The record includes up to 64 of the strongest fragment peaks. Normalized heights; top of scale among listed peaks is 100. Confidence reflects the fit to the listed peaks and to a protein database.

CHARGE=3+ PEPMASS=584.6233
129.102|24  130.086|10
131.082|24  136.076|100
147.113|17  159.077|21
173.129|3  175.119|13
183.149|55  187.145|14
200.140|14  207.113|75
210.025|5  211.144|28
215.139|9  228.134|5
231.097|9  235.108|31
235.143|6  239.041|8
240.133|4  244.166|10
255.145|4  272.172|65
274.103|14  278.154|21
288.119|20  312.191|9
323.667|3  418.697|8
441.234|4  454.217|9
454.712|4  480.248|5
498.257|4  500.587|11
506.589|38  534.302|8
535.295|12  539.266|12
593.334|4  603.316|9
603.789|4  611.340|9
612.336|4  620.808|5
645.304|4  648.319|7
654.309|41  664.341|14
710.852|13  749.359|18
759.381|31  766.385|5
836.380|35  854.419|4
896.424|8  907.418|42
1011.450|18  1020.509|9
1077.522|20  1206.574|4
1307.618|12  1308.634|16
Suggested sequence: YAPLTEGLAGDEKEMK
Estimated probability: 0.99
Elemental formula: C76H122N18O27S
Precursor error: +1.9 ppm
Matched intensity: 70%
Cleavages seen: 12 of 15
Fragment ions:
y1-H2O 129.102
y1-NH3 130.086
imm Y 136.076
y1 147.113
internal-PL-CO 183.149
internal-LT-CO 187.145
a2 207.113
internal-PL 211.144
internal-LT 215.139
internal-TE 231.097
b2 235.108
y2 278.154
internal-TEG 288.119
internal-PLT 312.191
y5-H2O^2 323.667
y7^2 418.697
internal-PLTE 441.234
y8^2 454.217
internal-PLTEG 498.257
y14^3 506.589
y4 535.295
y10^2 539.266
y11^2 603.789
internal-PLTEGL 611.340
y12-H2O^2 645.304
y12^2 654.309
y5 664.341
y13^2 710.852
y14^2 759.381
y7 836.380
y8 907.418
y9 1020.509
y10 1077.522
y11 1206.574
y12 1307.618

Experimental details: Taxonomy: Homo sapiens. Sample details: material: lung tissue; clinical group: lung adenocarcinoma tumor; method: nanoLC-MS/MS, Q Exactive Plus, data-dependent, label-free. The data were collected using HCD fragmentation.